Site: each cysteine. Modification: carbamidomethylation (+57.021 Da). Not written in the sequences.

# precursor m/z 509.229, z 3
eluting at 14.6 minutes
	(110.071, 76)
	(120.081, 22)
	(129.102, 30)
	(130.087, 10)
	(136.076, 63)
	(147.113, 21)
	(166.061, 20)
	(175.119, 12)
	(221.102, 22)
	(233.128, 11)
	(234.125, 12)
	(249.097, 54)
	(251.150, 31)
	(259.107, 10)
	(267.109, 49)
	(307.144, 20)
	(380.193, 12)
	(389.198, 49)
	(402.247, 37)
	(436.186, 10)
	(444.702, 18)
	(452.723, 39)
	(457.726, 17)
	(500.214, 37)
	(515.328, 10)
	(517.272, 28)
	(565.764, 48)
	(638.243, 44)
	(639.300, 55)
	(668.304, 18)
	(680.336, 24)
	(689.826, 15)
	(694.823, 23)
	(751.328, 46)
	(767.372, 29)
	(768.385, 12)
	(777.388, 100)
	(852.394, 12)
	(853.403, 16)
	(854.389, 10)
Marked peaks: 175.119: y1, 402.247: y3, 517.272: y4, 680.336: y5, 777.388: y6, 389.198: y6 2+, 457.726: y7 2+, 565.764: y9 2+, 639.300: y10 2+, 689.826: y11 2+, 249.097: internal-EH-H2O, 267.109: internal-EH, 110.071: imm(H), 120.081: imm(F), 136.076: imm(Y)
ID: M[Oxidation]TFSEHPYN[Deamidated]NLR
Reliability: 98%
Mods: oxidation on M1 and deamidation on N9
Backbone bonds with an ion: 9 of 11
Observed mass: 1524.665 Da
Order not shown by the fragments: S4-E5, N10-L11

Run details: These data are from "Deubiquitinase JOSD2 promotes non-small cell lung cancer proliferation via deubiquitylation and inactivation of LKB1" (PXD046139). The specimen is from Homo sapiens. Sample details: material: cell lysate affinity pull-down. Cleaved with trypsin. Fragmentation by HCD; spectra measured on Q Exactive Plus.